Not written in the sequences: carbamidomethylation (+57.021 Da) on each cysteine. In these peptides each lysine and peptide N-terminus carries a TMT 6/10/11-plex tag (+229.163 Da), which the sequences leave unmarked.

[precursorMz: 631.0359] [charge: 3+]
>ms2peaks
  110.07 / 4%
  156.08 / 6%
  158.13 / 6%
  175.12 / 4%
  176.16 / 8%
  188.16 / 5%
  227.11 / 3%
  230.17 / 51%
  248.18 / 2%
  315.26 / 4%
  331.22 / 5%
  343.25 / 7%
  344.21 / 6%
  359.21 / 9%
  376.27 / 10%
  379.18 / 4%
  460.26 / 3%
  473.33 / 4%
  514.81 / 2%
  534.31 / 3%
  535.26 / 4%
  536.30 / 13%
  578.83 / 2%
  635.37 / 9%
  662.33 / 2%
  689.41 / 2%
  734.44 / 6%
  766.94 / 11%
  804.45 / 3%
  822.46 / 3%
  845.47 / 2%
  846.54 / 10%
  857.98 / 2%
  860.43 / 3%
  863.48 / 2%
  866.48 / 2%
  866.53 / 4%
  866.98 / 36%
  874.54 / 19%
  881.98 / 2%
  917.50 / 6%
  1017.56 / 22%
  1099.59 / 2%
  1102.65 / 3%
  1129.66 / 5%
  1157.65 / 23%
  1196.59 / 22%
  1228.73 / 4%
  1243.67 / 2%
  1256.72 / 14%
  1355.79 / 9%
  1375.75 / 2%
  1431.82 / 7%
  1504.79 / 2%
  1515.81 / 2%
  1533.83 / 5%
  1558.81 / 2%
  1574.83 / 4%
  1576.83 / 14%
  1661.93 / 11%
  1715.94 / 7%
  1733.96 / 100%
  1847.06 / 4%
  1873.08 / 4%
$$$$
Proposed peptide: ETGKPGEVVCK [99%]
Mods: only the fixed ones; Formula: C74[13C]12H146N17[15N]3O24S; Calculated mass: 1890.0853 Da; Precursor error: +0.3 ppm; Intensity explained: 42%; Cleavages seen: 8 of 10; Source protein: UspA domain-containing protein (NEMVEDRAFT_v1g244537, A7SDN9); Residues: 110-120; Taxon: Nematostella vectensis; Order not fixed by the main ion series: G3-K4, P5-G6
Explained peaks: 230.17 is tag ion, 331.22 is a1, 359.21 is b1, 376.27 is y1, 460.26 is b2, 514.81 is b6++, 536.30 is y2, 635.37 is y3, 734.44 is y4, 766.94 is y10++, 845.47 is y5-H2O, 846.54 is a4, 863.48 is y5, 874.54 is b4, 1017.56 is y7, 1129.66 is a7, 1157.65 is b7, 1228.73 is a8, 1256.72 is b8, 1355.79 is b9, 1431.82 is y9, 1515.81 is b10

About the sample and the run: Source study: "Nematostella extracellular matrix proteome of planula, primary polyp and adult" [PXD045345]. Source species: Nematostella vectensis. The study defines the extracellular matrix proteome (matrisome) of the sea anemone Nematostella vectensis and how it changes across life stages. Decellularized mesoglea from planula larvae (3 dpf), primary polyps (10 dpf) and adults was analysed in biological triplicates by TMT9plex quantitative proteomics with high pH fractionation. Experimental condition: material: decellularized mesoglea (extracellular matrix). Digestion was done with trypsin. What were the spectra measured on? Q Exactive.